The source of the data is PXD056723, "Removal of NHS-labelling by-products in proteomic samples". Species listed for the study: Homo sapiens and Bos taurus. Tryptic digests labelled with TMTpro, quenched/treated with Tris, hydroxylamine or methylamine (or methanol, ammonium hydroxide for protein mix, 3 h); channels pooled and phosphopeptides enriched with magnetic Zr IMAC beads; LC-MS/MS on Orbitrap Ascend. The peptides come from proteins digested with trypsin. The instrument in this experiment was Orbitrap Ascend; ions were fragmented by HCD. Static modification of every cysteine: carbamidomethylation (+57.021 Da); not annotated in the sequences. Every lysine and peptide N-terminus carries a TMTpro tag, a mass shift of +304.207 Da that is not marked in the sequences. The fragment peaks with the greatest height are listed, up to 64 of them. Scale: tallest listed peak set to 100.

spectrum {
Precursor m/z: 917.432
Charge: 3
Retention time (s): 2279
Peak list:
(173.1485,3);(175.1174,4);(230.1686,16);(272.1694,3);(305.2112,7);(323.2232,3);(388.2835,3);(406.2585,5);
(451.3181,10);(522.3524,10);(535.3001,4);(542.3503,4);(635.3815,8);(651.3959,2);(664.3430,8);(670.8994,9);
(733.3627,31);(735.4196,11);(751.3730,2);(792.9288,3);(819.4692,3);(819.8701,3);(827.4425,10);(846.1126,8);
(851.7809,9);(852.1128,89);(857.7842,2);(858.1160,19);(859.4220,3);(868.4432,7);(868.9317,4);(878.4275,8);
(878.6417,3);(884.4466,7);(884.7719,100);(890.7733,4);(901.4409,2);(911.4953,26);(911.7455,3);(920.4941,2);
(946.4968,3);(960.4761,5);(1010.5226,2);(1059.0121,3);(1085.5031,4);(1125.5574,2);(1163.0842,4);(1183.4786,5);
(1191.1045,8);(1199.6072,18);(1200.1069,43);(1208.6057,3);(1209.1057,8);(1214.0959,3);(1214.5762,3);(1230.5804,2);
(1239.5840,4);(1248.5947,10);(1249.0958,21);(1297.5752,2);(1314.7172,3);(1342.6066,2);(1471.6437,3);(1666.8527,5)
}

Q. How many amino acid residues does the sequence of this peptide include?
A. Number of residues: 16.

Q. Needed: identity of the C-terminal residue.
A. Lysine (K)

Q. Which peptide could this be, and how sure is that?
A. TEES(ph)PAS(ph)DEAGEKEAK, 99%

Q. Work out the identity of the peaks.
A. 884.7719 (precursor-H3PO4+++), 733.3627 (b4-H3PO4+), 911.4953 (y12-H3PO4++), 735.4196 (y8++), 451.3181 (y1+), 522.3524 (y2+), 827.4425 (y10-H3PO4++), 670.8994 (y7++), 664.3430 (b3+), 635.3815 (y6++), 305.2112 (whole tag), 406.2585 (b1+), 960.4761 (y12++), 1183.4786 (b8-H3PO4+), 535.3001 (b2+), 542.3503 (y4++), 792.9288 (y9++), 651.3959 (y3+)